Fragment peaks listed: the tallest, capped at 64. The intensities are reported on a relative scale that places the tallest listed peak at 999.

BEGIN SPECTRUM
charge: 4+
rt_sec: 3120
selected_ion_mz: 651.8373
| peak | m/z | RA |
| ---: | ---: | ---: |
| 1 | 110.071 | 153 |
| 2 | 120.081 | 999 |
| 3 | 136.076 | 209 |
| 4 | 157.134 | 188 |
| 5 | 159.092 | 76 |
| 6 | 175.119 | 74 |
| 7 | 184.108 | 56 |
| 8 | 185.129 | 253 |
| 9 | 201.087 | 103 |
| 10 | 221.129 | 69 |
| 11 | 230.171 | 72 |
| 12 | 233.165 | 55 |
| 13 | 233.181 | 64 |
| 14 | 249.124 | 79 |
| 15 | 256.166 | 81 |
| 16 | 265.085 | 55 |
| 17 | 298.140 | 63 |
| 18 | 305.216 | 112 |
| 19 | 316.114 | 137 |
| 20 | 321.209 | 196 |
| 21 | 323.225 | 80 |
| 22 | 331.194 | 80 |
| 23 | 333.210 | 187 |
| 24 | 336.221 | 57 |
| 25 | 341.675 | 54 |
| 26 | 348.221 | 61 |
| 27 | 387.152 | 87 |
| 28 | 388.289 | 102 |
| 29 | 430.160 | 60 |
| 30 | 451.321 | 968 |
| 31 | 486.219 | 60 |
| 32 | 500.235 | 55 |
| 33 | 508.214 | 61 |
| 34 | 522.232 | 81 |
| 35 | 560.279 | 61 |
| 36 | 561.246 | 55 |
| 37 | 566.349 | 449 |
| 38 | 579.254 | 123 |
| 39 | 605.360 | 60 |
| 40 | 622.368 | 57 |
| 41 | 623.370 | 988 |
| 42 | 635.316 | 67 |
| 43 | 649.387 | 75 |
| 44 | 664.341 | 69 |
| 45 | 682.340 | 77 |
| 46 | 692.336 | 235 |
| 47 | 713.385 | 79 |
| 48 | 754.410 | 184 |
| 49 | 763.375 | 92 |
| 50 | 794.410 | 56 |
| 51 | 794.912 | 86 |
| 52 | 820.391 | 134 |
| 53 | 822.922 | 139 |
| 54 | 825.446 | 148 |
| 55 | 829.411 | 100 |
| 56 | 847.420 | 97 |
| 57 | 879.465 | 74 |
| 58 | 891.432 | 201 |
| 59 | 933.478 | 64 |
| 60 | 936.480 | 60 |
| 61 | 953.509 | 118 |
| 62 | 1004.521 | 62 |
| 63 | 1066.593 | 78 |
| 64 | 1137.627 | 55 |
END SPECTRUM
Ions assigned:
ion	m/z
y1	451.321
y2	566.349
y3	623.370
y4	754.410
y5	825.446
y6	953.509
y7	1066.593
y8	1137.627
y12^2	794.410
y13^2	822.922
y14^2	879.465
b2	185.129
b3	256.166
b5	500.235
b8	847.420
y3-H2O	605.360
y6-NH3	936.480
b7-H2O	682.340
b8-H2O	829.411
a2	157.134
int. AE	201.087
int. TF-CO	221.129
int. TF	249.124
int. AED	316.114
int. AAED	387.152
int. PDTHA	522.232
int. PDTHAI	635.316
immonium H	110.071
immonium F	120.081
whole tag	305.216
y12^2 iso1	794.912
Best candidate: LAAEDVTFIGPDTHAIQAMGDK(+304.21) 99%
Chemical formula: C108[13C]7H183N27[15N]2O37S | Calculated monoisotopic mass: 2603.3226 Da | Precursor mass error: -1.0 ppm | Intensity explained: 67% | Bond coverage: 14 of 21 | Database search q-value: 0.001 | Protein: Propionyl-CoA carboxylase alpha chain, mitochondrial (Pcca, Q91ZA3) | Residues: 152-173 | Organism: Mus musculus | Neutral mass: 2603.320 Da

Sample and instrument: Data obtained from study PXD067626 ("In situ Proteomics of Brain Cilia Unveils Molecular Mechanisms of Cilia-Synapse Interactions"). Origin (species): Mus musculus. Experimental condition: extract: streptavidin-enriched biotinylated proteins; fraction: fraction 3. Proteins were cut into peptides with trypsin. The peptide ions were fragmented by HCD.